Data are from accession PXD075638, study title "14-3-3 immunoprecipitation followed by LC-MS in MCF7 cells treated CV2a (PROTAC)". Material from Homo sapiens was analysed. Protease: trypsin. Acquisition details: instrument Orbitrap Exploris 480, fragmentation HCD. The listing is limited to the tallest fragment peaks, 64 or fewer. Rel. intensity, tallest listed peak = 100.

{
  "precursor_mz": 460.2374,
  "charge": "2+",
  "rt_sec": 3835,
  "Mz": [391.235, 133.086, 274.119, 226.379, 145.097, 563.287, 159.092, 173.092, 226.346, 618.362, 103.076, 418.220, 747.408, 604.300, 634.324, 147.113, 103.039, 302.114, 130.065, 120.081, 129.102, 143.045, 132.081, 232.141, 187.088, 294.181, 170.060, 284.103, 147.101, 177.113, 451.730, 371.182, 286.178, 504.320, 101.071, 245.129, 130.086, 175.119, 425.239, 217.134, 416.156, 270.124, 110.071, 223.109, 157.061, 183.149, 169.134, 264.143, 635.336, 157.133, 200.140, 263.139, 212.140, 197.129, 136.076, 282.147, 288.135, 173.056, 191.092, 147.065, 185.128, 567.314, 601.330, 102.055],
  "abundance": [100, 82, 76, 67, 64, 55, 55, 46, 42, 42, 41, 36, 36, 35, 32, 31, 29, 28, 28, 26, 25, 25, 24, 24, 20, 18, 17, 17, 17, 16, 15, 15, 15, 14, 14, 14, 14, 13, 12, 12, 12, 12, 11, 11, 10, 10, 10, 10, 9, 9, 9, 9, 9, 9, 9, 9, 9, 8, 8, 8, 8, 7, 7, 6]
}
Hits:
1. DWNIPFK: almost certain
Modified residues: none
Precursor mass error: +0.3 ppm
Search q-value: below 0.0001
From protein: MKI67 FHA domain-interacting nucleolar phosphoprotein (NIFK, Q9BYG3)
Protein positions: 133-139
Species: Homo sapiens
Measured neutral mass: 918.460 Da
Order not shown by the fragments: D1-W2
Fragment assignments: {"120.081": "F immonium", "129.102": "y1-H2O", "130.086": "y1-NH3", "147.113": "y1", "159.092": "W immonium", "274.119": "a2", "284.103": "b2-H2O", "294.181": "y2", "302.114": "b2", "391.235": "y3", "416.156": "b3", "504.320": "y4", "601.330": "y5-NH3", "618.362": "y5"}